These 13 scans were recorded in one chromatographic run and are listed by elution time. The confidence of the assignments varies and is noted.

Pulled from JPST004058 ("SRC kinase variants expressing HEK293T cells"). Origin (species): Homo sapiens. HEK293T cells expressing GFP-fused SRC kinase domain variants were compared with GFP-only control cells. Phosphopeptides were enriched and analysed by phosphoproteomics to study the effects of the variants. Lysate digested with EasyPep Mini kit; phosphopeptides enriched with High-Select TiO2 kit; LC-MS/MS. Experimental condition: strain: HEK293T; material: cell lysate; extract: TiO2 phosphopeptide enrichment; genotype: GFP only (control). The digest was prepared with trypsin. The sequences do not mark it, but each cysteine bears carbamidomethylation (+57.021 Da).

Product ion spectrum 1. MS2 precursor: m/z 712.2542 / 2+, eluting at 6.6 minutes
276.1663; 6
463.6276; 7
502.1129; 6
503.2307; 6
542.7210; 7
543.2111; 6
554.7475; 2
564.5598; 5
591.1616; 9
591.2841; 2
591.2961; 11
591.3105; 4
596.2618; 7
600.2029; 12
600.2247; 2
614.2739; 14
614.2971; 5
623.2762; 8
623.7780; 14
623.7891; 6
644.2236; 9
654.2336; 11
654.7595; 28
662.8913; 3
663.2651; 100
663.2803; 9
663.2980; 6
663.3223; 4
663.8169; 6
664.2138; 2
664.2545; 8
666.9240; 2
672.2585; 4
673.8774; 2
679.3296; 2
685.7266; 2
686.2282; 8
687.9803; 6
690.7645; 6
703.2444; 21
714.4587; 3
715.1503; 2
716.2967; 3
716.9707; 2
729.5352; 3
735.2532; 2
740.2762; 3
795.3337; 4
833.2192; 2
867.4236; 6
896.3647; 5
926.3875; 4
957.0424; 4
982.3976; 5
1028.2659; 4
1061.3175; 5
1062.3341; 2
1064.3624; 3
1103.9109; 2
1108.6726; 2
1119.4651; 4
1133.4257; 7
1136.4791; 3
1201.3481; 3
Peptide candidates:
1. HS(ph)HSHS(ph)PMSTR 0.55
2. HSHS(ph)HS(ph)PMSTR 0.20
3. HS(ph)HS(ph)HSPMSTR 0.10
The site of the modification is ambiguous.
Peak labels (top candidate): y_2 276.1663, y_5 591.2961, y_8 982.3976, y_9 1119.4651, b_6 833.2192, b_8 1061.3175, y_6-H2O 740.2762, b_6-H3PO4 735.2532, parent-H3PO4 2+ 663.2651, parent-H2O 2+ 703.2444

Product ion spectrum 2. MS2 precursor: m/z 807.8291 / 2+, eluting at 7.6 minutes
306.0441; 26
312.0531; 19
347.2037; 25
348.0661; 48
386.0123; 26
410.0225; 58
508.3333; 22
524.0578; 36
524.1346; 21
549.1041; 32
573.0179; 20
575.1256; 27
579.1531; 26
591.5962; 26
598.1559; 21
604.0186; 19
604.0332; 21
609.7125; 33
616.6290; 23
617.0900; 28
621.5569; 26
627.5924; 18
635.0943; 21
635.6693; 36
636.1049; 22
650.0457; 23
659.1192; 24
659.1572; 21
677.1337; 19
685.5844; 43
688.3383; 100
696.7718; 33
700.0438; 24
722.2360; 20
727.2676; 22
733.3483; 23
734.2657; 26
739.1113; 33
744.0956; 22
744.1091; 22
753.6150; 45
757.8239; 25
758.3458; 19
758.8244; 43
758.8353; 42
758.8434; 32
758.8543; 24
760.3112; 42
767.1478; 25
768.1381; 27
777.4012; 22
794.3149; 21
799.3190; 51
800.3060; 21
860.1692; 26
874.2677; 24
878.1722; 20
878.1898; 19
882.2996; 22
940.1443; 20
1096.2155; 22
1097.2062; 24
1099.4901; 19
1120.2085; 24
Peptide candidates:
1. QNSNSQS(ph)TPGSSGQR 0.20
2. QNSNS(ph)QSTPGSSGQR 0.20
3. QNSNSQST(ph)PGSSGQR 0.15
4. QNS(ph)NSQSTPGSSGQR 0.05
The site of the modification is ambiguous.
Peak labels (top candidate): y_7 688.3383, parent-H3PO4 2+ 758.8434, parent-NH3 2+ 799.3190

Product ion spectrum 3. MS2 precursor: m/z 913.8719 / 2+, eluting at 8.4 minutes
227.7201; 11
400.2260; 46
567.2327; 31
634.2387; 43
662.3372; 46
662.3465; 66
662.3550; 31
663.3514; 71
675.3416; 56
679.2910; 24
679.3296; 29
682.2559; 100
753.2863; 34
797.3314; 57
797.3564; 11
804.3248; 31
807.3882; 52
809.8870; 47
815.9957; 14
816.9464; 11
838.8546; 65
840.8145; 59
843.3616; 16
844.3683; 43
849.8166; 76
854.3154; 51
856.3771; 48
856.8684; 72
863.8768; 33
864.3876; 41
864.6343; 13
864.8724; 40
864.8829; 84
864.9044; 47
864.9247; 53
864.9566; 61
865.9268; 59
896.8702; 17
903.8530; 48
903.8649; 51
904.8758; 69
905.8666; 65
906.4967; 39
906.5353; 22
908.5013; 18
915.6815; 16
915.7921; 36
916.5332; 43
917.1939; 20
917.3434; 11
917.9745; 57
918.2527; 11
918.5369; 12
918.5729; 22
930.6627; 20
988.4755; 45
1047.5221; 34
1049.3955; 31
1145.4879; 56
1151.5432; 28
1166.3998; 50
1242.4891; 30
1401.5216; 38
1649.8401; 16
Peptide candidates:
1. KRDS(ph)DAGSST(ph)PTTSTR 0.70
2. KRDS(ph)DAGSS(ph)TPTTSTR 0.10
3. KRDS(ph)DAGS(ph)STPTTSTR 0.05
The site of the modification is ambiguous.
Peak labels (top candidate): y_6 662.3465, y_7 843.3616, y_11 1145.4879, y_15 2+ 849.8166, b_3 400.2260, b_4 567.2327, b_5 682.2559, b_6 753.2863, y_11-H3PO4 1047.5221, y_12-H2O 1242.4891, y_15-H2O 2+ 840.8145, parent-H3PO4 2+ 864.8829, parent-H2O 2+ 904.8758

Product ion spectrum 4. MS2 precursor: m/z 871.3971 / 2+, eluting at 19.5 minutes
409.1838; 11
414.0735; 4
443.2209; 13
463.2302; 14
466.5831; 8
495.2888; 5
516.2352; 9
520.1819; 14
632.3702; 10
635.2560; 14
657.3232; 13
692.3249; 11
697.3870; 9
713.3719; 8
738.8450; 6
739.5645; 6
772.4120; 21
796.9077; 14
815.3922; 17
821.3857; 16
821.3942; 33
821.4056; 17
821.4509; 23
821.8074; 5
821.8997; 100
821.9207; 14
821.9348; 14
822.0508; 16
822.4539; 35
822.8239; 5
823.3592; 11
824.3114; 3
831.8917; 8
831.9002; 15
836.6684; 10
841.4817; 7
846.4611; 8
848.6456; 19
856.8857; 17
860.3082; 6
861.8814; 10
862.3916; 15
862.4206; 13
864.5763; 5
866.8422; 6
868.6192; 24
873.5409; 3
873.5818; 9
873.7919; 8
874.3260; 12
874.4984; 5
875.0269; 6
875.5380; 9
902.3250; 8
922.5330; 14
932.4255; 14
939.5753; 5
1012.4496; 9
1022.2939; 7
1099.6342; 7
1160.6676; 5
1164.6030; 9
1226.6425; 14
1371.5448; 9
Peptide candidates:
1. KIEIDNKVS(ph)DEEDK 0.90
Molecular formula: C69H117N18O32P
Theoretical neutral mass: 1740.7819 Da
Matched intensity: 8%
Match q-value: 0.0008
Peak labels: y_5 635.2560, y_11 1371.5448, b_6 713.3719, b_7 841.4817, b_8-H2O 922.5330, parent-H2O 2+ 862.3916

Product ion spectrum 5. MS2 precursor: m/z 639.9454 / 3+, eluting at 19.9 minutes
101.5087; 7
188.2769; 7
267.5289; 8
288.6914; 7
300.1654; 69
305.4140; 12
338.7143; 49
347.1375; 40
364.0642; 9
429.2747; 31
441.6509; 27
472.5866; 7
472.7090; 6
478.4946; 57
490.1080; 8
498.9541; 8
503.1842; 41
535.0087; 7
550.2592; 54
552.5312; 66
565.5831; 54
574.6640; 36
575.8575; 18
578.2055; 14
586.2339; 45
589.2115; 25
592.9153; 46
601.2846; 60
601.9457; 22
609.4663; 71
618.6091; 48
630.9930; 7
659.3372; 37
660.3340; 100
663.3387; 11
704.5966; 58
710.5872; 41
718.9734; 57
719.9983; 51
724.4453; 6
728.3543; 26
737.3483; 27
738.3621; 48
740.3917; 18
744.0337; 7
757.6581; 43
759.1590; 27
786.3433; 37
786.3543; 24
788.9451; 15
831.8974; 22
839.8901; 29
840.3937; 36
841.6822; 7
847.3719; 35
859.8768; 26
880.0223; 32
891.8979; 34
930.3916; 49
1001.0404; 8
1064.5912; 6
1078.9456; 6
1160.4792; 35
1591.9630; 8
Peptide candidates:
1. AAGM(ox)SS(ph)PGAQSHPEELPR 0.50
2. AAGM(ox)S(ph)SPGAQSHPEELPR 0.05
The site of the modification is ambiguous.
Peak labels (top candidate): y_6 740.3917, y_14 2+ 786.3433, b_4 347.1375, parent-CH4SO 3+ 618.6091

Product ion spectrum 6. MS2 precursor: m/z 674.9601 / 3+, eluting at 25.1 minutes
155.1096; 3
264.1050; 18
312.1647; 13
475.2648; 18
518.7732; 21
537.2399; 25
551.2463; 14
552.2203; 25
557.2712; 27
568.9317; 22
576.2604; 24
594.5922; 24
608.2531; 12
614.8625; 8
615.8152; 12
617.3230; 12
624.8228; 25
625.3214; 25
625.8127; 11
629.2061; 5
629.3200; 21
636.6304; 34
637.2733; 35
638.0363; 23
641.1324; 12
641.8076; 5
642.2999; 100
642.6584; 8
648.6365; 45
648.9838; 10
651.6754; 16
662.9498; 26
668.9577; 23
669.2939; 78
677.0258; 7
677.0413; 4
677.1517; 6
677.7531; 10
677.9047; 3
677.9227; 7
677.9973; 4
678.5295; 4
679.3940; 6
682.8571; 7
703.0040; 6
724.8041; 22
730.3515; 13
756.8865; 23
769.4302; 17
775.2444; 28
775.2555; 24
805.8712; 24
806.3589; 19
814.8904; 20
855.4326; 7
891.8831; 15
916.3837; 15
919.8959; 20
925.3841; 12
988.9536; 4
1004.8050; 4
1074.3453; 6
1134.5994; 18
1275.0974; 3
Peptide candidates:
1. (ac)-AAGGDHGS(ph)PDSYRSPLASR 0.85
Molecular formula: C80H124N27O33P
Theoretical neutral mass: 2021.8592 Da
Matched intensity: 37%
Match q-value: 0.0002
Peak labels: y_8 2+ 475.2648, y_9 2+ 518.7732, y_11 2+ 624.8228, y_16 3+ 594.5922, y_17 2+ 919.8959, b_7 608.2531, b_8 775.2444, b_11 1074.3453, y_7-NH3 769.4302, y_11-H2O 2+ 615.8152, b_18-NH3 2+ 916.3837, parent-H3PO4 3+ 642.2999, parent-H2O 3+ 668.9577, parent-NH3 3+ 669.2939, y_11 2+ isotope 625.3214

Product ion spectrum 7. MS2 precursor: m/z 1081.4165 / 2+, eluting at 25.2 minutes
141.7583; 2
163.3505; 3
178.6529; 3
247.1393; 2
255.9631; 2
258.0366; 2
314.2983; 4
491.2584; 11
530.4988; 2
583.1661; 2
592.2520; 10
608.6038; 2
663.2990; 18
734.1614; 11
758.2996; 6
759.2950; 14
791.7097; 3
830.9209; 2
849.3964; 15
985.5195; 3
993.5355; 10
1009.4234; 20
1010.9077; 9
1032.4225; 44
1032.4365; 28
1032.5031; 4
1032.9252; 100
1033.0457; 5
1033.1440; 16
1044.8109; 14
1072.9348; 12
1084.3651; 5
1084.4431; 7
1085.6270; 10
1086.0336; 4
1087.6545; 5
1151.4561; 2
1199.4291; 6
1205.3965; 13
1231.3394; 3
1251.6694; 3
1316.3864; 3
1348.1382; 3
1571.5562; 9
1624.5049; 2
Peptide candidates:
1. KSDSSSASVCS(ph)IDS(ph)TDDLK 0.60
2. KSDSSSASVCS(ph)IDST(ph)DDLK 0.25
The site of the modification is ambiguous.
Peak labels (top candidate): y_6 758.2996, b_6 592.2520, b_7 663.2990, b_9 849.3964, b_10 1009.4234, b_14 1571.5562, parent-H3PO4 2+ 1032.4225, parent-H3PO4 2+ isotope 1032.9252

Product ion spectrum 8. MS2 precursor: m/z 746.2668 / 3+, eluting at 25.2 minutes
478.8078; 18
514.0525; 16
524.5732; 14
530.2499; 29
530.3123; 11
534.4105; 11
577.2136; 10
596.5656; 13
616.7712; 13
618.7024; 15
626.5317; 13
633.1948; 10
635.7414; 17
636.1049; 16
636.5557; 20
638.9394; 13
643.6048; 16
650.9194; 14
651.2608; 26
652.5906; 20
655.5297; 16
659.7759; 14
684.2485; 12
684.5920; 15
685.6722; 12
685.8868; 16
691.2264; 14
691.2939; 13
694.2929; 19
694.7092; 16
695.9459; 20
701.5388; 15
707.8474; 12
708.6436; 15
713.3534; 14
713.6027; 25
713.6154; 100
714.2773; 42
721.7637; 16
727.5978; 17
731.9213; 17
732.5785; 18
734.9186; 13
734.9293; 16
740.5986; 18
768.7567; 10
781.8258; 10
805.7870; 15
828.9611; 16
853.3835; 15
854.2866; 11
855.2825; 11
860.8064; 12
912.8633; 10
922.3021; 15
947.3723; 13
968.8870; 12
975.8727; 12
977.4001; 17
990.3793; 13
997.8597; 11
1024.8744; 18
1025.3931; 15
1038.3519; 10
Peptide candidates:
1. GMGS(ph)DFEDSEDREGDPEER 0.90
Molecular formula: C84H126N25O43PS
Theoretical neutral mass: 2235.7900 Da
Matched intensity: 26%
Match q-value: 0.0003
Peak labels: y_4 530.2499, y_11 2+ 659.7759, y_13 2+ 781.8258, y_15 2+ 912.8633, y_17 2+ 1024.8744, b_15 2+ 854.2866, y_11-NH3 2+ 651.2608, y_16-H3PO4 2+ 947.3723, y_17-H3PO4 2+ 975.8727, b_6-H3PO4 577.2136, parent-H3PO4 3+ 713.6154, parent-NH3 3+ 740.5986

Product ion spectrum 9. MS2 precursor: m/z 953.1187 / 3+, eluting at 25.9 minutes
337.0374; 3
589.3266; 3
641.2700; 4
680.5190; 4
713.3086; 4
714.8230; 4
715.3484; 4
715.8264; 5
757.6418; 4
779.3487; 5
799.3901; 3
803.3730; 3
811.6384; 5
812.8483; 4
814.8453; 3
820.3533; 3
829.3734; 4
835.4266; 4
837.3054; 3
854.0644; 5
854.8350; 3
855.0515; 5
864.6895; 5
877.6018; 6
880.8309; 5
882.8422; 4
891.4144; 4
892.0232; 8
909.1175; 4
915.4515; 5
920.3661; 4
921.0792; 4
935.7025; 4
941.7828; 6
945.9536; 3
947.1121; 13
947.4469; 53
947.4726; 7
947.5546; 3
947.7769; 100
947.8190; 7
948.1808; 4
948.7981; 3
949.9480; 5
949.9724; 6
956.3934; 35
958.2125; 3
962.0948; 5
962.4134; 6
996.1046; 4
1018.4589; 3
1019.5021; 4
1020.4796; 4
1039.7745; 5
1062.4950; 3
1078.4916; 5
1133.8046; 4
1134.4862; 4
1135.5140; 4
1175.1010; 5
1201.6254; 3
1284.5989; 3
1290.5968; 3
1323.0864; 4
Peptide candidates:
1. QQSS(ph)PLVNKEEEHAPELSANQTVNK 0.45
2. QQS(ph)SPLVNKEEEHAPELSANQTVNK 0.15
The site of the modification is ambiguous.
Peak labels (top candidate): y_5 589.3266, y_18 2+ 1019.5021, b_7 820.3533, b_9 1062.4950, b_14 2+ 829.3734, b_17-H3PO4 2+ 949.9724, b_23-NH3 2+ 1290.5968, parent-H2O 3+ 947.1121, parent-NH3 3+ 947.4469, parent-NH3 3+ isotope 947.7769

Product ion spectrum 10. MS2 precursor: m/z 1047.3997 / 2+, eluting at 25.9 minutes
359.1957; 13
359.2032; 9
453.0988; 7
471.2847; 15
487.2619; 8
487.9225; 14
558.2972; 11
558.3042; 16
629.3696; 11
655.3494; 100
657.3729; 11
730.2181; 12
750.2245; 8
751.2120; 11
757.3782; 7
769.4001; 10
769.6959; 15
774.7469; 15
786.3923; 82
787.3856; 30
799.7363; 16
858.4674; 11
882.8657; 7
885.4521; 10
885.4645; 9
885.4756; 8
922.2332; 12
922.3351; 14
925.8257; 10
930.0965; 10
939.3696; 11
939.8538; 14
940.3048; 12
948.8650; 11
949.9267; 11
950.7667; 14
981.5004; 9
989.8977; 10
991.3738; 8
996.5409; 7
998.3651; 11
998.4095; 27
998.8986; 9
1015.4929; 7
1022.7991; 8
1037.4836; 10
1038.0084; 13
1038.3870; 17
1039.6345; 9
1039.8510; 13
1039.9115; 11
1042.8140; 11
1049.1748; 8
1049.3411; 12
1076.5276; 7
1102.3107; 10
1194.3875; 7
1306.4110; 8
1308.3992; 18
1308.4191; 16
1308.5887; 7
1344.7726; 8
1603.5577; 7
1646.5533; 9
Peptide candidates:
1. NTSS(ph)DNS(ph)DVEVMPAQSPR 0.45
2. NTS(ph)SDNS(ph)DVEVMPAQSPR 0.20
3. NTS(ph)S(ph)DNSDVEVMPAQSPR 0.10
4. NT(ph)SSDNS(ph)DVEVMPAQSPR 0.05
The site of the modification is ambiguous.
Peak labels (top candidate): y_3 359.2032, y_4 487.2619, y_5 558.2972, y_6 655.3494, y_7 786.3923, y_8 885.4645, y_16 2+ 939.8538, b_11 1308.3992, b_4-NH3 453.0988, parent-H3PO4 2+ 998.4095, parent-H2O 2+ 1038.3870

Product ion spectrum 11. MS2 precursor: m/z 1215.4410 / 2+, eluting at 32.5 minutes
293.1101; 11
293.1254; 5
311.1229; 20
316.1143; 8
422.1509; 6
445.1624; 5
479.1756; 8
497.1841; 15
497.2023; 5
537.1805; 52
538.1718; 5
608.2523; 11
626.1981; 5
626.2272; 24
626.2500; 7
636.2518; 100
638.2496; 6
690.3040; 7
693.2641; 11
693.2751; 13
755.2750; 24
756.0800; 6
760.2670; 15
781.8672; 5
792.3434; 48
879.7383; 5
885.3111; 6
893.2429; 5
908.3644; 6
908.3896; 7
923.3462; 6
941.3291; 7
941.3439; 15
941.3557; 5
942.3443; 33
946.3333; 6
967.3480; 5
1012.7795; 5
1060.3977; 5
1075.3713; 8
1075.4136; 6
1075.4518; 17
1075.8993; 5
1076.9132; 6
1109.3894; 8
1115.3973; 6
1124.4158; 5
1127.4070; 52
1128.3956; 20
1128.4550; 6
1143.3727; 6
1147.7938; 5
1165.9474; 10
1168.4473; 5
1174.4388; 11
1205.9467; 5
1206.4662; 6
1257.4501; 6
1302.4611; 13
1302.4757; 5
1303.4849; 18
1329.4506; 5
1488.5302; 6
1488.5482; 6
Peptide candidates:
1. DYEEVGVDS(ph)VEGEGEEEGEEY with an M+1 precursor 0.90
Molecular formula: C97H138N21O50P
Theoretical neutral mass: 2427.8639 Da
Matched intensity: 64%
Peak labels: y_2 311.1229, y_4 497.1841, y_5 626.2272, y_6 755.2750, y_8 941.3439, y_10 1127.4070, b_4 537.1805, b_5 636.2518, b_6 693.2751, b_7 792.3434, b_11 1302.4757, b_13 1488.5482, y_2-H2O 293.1101, y_3-H2O 422.1509, y_4-H2O 479.1756, y_10-H2O 1109.3894, b_10-H3PO4 1075.4518, parent-H3PO4 2+ 1165.9474, parent-H2O 2+ 1205.9467, internal-EGE 316.1143, y_8 isotope 942.3443, b_11 isotope 1303.4849

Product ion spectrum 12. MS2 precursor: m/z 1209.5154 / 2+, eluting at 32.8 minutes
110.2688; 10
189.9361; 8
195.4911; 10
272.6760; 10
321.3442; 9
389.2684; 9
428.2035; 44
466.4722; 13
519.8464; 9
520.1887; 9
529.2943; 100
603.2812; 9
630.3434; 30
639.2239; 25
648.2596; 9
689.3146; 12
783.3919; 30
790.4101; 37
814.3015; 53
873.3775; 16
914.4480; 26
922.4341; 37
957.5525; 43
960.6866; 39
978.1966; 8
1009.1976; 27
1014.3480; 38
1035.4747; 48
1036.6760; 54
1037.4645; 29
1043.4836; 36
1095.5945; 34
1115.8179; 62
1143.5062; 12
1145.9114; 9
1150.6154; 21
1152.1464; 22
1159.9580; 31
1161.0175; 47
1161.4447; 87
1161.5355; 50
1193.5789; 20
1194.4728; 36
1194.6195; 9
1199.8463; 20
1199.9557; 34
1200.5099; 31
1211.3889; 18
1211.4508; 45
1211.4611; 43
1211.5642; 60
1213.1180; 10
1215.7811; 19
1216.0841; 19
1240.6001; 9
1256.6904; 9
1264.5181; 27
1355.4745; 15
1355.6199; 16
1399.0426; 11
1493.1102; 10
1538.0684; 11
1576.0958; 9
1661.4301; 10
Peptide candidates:
1. YSPTSPTYS(ph)PTS(ph)PVYTPTSPK 0.10
2. YSPTSPTYS(ph)PTSPVY(ph)TPTSPK 0.10
3. YSPTSPTYSPTS(ph)PVY(ph)TPTSPK 0.05
4. YSPTS(ph)PTYS(ph)PTSPVYTPTSPK 0.05
The site of the modification is ambiguous.
Peak labels (top candidate): y_5 529.2943, y_6 630.3434, b_10 1161.4447, y_19-H3PO4 2+ 1035.4747, parent-H2O 2+ 1200.5099

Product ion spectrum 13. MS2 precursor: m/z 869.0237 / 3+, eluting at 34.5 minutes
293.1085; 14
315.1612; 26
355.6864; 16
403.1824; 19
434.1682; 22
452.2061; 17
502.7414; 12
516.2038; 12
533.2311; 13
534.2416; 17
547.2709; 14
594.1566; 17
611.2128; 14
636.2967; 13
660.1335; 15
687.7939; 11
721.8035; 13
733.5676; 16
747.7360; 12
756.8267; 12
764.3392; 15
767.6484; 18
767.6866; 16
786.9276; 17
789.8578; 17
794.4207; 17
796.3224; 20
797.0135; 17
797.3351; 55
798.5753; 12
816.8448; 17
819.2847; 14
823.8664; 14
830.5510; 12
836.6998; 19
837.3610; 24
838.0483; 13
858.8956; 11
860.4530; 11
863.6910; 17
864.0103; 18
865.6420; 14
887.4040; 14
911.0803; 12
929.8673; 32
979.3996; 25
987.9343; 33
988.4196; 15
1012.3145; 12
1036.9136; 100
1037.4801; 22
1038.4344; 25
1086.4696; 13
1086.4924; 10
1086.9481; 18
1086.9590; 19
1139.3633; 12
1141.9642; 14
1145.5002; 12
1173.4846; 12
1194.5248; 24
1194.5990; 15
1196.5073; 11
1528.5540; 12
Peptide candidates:
1. SMSQVDVDS(ph)GIENMEVDENDRR 0.60
Peak labels: y_15 2+ 929.8673, y_16 2+ 979.3996, y_17 2+ 1036.9136, b_4 434.1682, b_5 533.2311, y_9-H2O 1145.5002, y_17-H3PO4 2+ 987.9343, y_19-NH3 2+ 1141.9642, b_5-NH3 516.2038, b_9-NH3 1012.3145